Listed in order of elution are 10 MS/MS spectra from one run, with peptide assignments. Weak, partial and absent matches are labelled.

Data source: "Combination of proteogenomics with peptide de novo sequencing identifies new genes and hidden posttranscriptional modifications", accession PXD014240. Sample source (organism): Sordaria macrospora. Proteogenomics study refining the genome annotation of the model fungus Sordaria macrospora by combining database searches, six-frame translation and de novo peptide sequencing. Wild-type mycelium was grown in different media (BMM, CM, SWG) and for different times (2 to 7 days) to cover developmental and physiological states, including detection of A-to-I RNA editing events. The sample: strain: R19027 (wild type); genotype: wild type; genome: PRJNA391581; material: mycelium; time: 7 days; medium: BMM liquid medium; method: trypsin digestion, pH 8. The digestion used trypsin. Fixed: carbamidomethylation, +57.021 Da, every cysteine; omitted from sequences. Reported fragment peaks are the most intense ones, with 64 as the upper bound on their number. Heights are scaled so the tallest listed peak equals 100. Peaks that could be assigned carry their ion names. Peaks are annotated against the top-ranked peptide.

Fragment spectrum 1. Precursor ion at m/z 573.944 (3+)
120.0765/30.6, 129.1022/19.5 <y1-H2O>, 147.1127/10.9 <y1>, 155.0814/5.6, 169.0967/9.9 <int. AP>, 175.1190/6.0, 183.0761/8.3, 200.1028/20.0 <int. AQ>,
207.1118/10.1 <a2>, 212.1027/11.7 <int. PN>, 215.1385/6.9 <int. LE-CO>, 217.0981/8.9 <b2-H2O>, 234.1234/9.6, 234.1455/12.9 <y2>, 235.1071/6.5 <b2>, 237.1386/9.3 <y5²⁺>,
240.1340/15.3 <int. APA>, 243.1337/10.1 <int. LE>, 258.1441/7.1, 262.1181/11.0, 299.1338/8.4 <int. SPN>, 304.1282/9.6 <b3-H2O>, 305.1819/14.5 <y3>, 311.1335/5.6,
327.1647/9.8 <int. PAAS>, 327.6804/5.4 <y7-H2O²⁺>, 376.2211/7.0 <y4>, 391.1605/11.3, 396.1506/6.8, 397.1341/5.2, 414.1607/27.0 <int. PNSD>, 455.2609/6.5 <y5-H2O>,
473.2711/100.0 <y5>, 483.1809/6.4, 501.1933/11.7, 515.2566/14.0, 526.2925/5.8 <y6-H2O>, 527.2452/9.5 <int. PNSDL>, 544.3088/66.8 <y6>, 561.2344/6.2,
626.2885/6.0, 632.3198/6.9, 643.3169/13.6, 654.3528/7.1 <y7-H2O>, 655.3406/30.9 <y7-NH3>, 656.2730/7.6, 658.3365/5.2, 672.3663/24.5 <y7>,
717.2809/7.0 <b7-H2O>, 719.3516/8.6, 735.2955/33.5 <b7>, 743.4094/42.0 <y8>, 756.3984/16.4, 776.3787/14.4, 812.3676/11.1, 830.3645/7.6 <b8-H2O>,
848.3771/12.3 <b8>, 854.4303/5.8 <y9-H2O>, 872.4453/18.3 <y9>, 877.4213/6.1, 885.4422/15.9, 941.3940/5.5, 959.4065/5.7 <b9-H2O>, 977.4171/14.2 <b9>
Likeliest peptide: FSSPNSDLEAQAPAASK
How sure: confident
Formula: C73H114N20O28
Cleavages seen: 11 of 16
Likely co-fragmented peptide: DKEATIAQLKDTTTGSDELQK, 4+, precursor 573.80. Ions: y5 632.32, b6 658.34, y6 719.35, y7 776.38, y8 877.42

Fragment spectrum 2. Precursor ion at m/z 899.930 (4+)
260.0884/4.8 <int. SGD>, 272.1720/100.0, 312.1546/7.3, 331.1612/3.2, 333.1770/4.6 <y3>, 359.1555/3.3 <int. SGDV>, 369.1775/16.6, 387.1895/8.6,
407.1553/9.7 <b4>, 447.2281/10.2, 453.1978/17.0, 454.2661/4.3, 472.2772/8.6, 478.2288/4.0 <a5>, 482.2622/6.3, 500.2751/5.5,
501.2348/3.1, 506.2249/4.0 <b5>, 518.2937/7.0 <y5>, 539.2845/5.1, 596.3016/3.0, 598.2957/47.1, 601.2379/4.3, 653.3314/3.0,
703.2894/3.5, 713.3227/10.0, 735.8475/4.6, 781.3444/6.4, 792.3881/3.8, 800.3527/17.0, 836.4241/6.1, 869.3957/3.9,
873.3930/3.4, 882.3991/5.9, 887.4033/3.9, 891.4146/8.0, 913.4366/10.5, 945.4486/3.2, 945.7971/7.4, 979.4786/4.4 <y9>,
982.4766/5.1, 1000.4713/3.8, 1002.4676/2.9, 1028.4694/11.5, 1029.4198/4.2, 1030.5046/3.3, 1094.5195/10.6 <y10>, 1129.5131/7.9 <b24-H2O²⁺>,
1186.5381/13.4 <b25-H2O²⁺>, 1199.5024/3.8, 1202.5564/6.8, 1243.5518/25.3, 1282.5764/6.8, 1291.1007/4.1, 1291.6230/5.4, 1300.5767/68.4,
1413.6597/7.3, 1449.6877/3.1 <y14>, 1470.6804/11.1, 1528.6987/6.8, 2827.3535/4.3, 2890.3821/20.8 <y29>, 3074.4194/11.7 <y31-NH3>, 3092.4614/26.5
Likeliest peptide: FSGDVSNGPGVTSGLREPTSSDGANIDM[+15.9949]SNIGKGEK
How sure: tentative
Likely co-fragmented peptide: ESLGLGGGTDLSDPNDPR, 2+, precursor 900.42. Ions: y2 272.17, b4 387.19, b5 500.28, y5 598.30, y6 713.32, y7 800.35, y8 913.44, y9 1028.47, b13 1202.56, y12 1243.55, y13 1300.58, y14 1413.66, y15 1470.68

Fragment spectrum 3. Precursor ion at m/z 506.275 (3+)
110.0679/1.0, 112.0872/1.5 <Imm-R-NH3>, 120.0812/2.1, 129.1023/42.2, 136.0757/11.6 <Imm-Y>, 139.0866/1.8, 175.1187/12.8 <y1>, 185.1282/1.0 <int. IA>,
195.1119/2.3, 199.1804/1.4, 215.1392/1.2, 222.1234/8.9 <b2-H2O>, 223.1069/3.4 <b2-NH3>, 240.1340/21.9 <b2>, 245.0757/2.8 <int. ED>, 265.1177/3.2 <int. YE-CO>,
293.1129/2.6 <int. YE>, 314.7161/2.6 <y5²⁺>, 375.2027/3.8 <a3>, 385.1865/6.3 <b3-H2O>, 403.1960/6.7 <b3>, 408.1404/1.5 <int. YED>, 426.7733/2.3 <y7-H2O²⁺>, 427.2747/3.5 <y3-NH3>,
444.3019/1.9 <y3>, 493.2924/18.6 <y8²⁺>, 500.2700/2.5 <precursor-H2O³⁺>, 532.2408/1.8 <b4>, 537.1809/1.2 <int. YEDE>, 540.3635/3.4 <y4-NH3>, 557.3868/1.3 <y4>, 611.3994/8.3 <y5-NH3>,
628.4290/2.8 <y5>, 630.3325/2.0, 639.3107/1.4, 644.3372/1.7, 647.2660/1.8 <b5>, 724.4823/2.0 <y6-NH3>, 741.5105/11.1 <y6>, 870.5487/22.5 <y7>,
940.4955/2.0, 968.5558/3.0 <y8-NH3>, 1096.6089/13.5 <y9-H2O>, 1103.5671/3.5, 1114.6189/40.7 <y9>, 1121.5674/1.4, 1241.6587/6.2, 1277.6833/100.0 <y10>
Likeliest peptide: [-17.0265]-QKYEDEIALLRR
How sure: confident
Formula: C67H109N19O21
Cleavages seen: 9 of 11

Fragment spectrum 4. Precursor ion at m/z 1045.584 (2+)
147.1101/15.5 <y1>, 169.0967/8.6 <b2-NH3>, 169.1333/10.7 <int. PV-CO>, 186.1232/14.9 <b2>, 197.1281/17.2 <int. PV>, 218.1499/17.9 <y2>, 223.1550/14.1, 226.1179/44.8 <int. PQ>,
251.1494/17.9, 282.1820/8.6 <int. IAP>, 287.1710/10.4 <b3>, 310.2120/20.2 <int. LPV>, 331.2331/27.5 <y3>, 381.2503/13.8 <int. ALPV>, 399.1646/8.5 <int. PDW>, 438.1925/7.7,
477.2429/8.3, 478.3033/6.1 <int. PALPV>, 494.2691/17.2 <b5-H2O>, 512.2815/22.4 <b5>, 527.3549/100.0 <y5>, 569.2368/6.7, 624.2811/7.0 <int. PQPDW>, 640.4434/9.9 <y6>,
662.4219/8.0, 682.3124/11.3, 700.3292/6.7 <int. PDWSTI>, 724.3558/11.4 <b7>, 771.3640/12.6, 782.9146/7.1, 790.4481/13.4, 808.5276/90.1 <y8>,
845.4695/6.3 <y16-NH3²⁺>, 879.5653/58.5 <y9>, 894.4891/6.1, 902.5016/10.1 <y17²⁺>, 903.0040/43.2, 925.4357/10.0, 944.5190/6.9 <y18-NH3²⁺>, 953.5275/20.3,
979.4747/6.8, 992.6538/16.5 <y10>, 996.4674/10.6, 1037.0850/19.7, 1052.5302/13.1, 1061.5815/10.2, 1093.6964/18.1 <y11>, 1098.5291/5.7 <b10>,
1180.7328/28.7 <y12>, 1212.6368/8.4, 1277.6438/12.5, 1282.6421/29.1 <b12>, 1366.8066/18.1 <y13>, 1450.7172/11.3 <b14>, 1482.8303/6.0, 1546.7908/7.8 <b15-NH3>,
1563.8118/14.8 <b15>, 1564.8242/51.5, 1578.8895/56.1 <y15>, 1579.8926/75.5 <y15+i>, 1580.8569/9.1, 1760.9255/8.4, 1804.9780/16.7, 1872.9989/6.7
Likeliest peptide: GKTPQPDWSTIAPALPVLAK
How sure: confident
Formula: C97H156N24O27
Cleavages seen: 14 of 19

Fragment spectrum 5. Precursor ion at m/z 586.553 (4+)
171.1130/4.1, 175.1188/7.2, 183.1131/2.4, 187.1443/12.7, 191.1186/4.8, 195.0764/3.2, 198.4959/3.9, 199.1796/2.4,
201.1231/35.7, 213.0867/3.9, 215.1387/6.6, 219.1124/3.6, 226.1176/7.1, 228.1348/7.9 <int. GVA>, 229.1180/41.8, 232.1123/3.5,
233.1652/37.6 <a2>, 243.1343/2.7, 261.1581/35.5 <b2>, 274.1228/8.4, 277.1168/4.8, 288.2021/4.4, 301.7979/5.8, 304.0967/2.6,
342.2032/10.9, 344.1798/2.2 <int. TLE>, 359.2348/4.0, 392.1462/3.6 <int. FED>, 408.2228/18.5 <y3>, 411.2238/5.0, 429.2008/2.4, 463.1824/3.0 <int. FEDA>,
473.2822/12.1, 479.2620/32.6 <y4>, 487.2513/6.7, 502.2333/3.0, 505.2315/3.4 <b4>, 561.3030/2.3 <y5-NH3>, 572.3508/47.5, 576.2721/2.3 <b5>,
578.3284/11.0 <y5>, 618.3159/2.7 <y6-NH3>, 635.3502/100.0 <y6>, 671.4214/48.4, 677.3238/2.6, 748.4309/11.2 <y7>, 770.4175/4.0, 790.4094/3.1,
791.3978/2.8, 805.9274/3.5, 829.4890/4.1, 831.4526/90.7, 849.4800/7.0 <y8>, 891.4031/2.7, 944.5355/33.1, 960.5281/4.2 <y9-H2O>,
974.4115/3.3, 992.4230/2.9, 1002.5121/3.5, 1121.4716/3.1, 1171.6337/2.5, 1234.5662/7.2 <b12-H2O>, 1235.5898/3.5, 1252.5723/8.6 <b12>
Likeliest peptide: IFEDAGAGKDFTLETIGVAFNK
How sure: fairly confident
Formula: C107H163N25O34
Cleavages seen: 10 of 21

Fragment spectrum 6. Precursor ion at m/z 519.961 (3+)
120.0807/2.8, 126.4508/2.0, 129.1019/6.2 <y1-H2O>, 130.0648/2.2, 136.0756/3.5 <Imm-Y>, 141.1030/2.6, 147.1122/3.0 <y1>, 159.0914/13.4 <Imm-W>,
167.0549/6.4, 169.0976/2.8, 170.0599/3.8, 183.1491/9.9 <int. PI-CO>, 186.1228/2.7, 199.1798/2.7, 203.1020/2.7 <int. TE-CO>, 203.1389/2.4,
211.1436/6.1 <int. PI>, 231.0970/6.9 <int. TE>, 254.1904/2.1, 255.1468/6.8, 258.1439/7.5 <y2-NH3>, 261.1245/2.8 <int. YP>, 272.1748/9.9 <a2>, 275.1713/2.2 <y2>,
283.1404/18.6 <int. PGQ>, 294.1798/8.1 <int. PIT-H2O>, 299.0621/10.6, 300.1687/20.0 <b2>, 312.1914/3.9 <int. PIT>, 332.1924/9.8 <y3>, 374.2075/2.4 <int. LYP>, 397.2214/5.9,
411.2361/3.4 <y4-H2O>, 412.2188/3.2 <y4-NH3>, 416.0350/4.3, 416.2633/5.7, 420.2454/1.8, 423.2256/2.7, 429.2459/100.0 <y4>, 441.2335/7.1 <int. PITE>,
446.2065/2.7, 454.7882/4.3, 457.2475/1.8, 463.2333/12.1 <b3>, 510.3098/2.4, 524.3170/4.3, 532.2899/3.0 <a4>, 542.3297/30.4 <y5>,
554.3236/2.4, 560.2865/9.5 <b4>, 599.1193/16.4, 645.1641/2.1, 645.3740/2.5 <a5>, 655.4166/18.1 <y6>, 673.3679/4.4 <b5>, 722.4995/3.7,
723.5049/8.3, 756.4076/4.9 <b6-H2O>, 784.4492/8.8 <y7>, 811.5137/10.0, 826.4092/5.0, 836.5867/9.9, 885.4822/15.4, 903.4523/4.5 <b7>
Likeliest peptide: WLYPITEILPGQK
How sure: confident
Formula: C76H116N16O19
Cleavages seen: 11 of 12

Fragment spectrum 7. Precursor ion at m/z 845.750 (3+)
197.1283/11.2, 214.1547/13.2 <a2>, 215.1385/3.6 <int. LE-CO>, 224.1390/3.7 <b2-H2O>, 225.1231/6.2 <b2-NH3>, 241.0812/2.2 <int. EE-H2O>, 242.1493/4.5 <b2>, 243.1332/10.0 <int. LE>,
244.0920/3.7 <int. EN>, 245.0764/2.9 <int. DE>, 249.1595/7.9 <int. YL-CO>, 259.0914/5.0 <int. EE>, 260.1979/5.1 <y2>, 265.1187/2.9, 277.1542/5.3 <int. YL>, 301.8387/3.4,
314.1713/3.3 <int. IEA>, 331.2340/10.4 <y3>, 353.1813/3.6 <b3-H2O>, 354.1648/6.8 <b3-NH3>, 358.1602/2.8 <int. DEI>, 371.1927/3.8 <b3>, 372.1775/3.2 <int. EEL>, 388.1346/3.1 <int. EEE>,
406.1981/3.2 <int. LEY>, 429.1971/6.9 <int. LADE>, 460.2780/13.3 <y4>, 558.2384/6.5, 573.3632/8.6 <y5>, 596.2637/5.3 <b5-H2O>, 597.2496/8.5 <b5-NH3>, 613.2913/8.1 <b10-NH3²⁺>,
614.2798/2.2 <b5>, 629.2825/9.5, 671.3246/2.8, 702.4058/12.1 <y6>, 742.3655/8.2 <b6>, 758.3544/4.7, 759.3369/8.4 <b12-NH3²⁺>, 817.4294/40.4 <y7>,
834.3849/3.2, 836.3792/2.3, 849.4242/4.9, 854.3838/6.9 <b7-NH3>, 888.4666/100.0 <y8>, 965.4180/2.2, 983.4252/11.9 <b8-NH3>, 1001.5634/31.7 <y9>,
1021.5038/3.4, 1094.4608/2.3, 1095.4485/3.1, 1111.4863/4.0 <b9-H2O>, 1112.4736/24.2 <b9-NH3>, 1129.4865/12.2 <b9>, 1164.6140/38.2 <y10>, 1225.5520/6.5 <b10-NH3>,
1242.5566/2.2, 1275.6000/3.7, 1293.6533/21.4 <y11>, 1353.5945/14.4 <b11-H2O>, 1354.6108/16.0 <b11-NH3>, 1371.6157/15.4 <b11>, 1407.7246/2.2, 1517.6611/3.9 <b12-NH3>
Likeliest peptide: QLENEKEEELEYLADEIEALK
How sure: confident
Formula: C110H175N25O43
Cleavages seen: 15 of 20

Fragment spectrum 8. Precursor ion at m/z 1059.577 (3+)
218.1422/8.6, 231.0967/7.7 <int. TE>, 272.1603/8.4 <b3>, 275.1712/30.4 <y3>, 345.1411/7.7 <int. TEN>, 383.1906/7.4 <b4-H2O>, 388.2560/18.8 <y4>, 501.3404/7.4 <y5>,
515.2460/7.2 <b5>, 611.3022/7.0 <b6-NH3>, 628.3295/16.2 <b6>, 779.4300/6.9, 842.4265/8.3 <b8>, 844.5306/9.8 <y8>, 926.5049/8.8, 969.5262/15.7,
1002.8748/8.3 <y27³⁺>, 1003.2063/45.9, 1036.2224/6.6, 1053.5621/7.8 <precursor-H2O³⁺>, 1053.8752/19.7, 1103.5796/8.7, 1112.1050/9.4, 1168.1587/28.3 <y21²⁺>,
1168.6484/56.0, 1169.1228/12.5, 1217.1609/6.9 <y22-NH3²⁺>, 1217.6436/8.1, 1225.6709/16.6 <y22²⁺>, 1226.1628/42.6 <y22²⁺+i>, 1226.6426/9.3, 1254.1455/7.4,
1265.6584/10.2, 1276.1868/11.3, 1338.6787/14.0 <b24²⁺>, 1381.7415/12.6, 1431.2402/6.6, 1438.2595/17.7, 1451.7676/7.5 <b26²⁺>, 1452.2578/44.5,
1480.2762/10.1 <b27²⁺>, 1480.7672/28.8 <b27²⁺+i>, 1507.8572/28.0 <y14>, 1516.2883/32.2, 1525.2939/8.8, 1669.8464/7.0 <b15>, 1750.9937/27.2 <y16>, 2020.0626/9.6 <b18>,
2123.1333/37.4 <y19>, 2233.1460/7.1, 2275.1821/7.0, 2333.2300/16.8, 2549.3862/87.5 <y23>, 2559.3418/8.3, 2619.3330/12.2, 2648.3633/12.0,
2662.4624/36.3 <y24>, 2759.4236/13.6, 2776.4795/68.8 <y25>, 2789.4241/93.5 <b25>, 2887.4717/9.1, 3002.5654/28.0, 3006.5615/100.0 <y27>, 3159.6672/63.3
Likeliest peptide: AVTENLVDLVWGESRPPRPSEPVFLLGAK
How sure: confident
Formula: C145H230N38O42
Cleavages seen: 16 of 28

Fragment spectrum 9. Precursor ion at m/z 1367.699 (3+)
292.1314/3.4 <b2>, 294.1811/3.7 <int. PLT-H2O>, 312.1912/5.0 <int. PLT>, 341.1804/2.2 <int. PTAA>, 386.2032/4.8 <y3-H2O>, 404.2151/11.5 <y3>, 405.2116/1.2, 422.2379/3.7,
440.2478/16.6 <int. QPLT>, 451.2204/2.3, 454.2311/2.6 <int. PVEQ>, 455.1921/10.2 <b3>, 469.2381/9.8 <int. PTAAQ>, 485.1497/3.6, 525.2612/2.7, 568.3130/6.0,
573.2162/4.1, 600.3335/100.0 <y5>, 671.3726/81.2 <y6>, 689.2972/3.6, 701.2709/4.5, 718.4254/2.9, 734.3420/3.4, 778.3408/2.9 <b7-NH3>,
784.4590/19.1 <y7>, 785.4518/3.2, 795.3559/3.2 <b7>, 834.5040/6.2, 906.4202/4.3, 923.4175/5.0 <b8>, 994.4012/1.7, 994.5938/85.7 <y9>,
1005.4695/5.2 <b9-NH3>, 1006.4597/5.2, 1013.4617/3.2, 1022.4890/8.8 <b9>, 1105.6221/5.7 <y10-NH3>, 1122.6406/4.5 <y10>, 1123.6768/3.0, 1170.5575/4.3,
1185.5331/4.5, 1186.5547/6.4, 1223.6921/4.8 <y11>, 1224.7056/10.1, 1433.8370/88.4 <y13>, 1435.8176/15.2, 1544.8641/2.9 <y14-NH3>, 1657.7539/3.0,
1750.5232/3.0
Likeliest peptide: QYYPTAAQVYGEGVEVLVQEEDAQPLTQPIIAPVEQK
How sure: fairly confident
Formula: C185H286N44O61
Cleavages seen: 13 of 36

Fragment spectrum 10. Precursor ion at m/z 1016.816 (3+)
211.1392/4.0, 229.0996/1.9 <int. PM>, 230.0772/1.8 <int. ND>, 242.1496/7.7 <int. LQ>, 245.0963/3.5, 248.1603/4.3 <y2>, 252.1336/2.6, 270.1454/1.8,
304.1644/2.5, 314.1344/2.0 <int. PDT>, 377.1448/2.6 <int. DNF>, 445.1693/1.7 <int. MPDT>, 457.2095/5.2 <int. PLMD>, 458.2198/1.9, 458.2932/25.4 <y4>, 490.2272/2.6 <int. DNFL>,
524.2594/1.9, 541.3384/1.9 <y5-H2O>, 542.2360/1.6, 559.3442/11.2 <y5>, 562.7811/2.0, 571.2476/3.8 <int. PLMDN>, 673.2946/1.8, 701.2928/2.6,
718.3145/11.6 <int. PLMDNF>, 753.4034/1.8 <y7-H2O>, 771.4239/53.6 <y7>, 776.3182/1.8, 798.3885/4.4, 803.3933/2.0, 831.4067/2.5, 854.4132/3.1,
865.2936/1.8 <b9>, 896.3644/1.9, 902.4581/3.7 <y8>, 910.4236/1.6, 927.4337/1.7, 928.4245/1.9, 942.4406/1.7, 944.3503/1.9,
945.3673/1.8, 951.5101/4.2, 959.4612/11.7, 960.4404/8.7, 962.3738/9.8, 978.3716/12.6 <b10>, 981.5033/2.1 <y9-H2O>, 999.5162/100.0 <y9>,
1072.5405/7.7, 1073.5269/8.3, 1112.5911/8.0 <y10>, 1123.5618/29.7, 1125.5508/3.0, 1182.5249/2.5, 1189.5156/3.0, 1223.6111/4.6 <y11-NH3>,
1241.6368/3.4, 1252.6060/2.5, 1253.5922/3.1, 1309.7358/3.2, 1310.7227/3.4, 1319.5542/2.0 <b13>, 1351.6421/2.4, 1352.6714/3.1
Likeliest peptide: GESGANDSM[+15.9949]IPLMDNFLQIPMPDTPLTK
How sure: fairly confident
Formula: C131H210N32O45S3
Cleavages seen: 10 of 27